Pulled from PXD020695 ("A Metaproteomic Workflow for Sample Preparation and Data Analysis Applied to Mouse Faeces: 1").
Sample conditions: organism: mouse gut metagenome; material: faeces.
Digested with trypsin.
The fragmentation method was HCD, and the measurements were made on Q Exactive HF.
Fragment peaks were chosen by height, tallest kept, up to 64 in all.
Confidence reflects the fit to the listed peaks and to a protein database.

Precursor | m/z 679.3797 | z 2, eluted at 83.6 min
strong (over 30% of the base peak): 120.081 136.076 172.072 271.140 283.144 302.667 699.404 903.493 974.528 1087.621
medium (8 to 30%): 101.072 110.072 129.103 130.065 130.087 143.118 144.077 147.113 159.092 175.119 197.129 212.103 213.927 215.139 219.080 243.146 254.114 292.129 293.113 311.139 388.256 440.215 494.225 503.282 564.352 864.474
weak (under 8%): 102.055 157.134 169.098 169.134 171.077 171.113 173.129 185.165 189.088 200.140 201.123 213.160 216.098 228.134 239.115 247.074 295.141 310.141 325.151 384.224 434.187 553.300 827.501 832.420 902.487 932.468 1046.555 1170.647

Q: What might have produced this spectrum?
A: NGVLAGFPVDQLK (0.99)

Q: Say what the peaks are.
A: 147.11 -> y1 | 388.26 -> y3 | 503.28 -> y4 | 699.40 -> y6 | 903.49 -> y8 | 974.53 -> y9 | 1087.62 -> y10 | 172.07 -> b2 | 271.14 -> b3 | 384.22 -> b4 | 129.10 -> y1-H2O | 130.09 -> y1-NH3 | 254.11 -> b3-NH3 | 144.08 -> a2 | 243.15 -> a3 | 169.13 -> int(PV-CO) | 185.17 -> int(VL-CO) | 197.13 -> int(PV) | 213.16 -> int(VL) | 440.22 -> int(PVDQ) | 553.30 -> int(PVDQL) | 101.07 -> imm Q | 120.08 -> imm F

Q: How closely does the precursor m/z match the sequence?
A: Theory gives m/z 679.3774; the error is then +3.5 ppm.